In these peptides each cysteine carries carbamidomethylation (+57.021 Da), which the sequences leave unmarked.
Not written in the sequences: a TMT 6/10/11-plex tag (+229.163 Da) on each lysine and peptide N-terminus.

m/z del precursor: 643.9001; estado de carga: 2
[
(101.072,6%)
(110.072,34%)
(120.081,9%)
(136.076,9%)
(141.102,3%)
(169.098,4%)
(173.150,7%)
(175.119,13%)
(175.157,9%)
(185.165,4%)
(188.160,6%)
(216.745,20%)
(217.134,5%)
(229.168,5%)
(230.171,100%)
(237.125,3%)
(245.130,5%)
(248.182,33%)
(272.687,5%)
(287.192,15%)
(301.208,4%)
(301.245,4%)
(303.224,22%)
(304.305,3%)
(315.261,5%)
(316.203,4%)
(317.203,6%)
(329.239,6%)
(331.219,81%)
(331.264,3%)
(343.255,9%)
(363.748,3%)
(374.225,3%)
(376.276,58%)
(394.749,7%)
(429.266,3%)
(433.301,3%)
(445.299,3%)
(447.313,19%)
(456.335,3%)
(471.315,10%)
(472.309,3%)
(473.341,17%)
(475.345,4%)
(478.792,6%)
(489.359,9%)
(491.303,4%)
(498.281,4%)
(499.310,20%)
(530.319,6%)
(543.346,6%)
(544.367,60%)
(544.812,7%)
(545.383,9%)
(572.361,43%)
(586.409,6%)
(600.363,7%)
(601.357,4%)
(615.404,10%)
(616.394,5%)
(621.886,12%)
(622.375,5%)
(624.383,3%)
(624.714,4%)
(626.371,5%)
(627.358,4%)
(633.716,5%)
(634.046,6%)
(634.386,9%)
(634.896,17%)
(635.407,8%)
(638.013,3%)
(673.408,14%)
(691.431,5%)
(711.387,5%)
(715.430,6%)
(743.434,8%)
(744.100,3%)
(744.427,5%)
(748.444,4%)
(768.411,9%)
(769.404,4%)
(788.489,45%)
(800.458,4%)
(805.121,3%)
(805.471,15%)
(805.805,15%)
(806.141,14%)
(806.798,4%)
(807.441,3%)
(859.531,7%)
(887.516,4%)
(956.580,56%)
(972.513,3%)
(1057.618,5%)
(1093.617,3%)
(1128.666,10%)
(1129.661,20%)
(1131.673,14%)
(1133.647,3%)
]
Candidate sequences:
- TPAPFPAK, 0.99
Theoretical neutral mass: 1285.7800 Da | Precursor error: +4.4 ppm | Share of listed intensity explained: 46% | Backbone bonds with an ion: 7 of 7 | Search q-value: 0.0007 | From protein: Family with sequence similarity 83, member H (Fam83h, A0A0G2K8J4) | Residues whose order the peaks leave open: none
Peak assignments:
m/z 120.081: immonium F
m/z 230.171: intact tag
m/z 303.224: a1
m/z 331.219: b1
m/z 376.276: y1
m/z 394.749: y5++
m/z 447.313: y2
m/z 471.315: a3
m/z 478.792: y7++
m/z 499.310: b3
m/z 544.367: y3
m/z 634.896: precursor-H2O++
m/z 691.431: y4
m/z 743.434: b5
m/z 788.489: y5
m/z 859.531: y6
m/z 956.580: y7

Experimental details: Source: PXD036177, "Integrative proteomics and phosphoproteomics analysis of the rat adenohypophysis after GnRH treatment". Derived from Rattus norvegicus. Protein digestion was performed with trypsin. Instrument: Q Exactive HF, HCD.